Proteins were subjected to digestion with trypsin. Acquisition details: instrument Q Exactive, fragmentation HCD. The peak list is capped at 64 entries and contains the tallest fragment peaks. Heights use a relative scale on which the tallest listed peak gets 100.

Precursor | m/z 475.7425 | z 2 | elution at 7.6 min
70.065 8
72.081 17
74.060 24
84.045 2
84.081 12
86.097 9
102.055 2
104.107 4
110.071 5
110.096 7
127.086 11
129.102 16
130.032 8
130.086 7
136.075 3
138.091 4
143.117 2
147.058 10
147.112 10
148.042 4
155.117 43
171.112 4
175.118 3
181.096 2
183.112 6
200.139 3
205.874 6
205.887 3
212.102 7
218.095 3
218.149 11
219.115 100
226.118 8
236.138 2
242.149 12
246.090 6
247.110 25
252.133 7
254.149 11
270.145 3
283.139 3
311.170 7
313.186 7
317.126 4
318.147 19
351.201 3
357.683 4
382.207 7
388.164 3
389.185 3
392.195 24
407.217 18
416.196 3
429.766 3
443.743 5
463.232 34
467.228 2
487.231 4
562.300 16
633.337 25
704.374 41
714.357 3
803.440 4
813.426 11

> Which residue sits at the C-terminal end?
Residue: lysine (K).

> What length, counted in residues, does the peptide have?
9 residues.

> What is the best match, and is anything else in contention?
M(ox)VAAVAC(pam)AK (90%)

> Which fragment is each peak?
{"219.115": "a2", "704.374": "y7", "463.232": "y4", "633.337": "y6", "247.110": "b2", "392.195": "y3", "318.147": "b3", "72.081": "immonium V", "129.102": "y1-18", "562.300": "y5", "84.081": "immonium K-17", "242.149": "internal VAA", "218.149": "y2", "254.149": "b3-64", "147.112": "y1", "130.086": "y1-17", "313.186": "internal AAVA", "246.090": "internal AC(pam)", "183.112": "b2-64", "443.743": "p-64(2+)", "317.126": "internal AC(pam)A", "171.112": "internal VA", "803.440": "y8", "218.095": "internal AC(pam)-28", "389.185": "b4", "416.196": "internal AVAC(pam)", "200.139": "y2-18", "467.228": "p-17(2+)", "143.117": "internal VA-28"}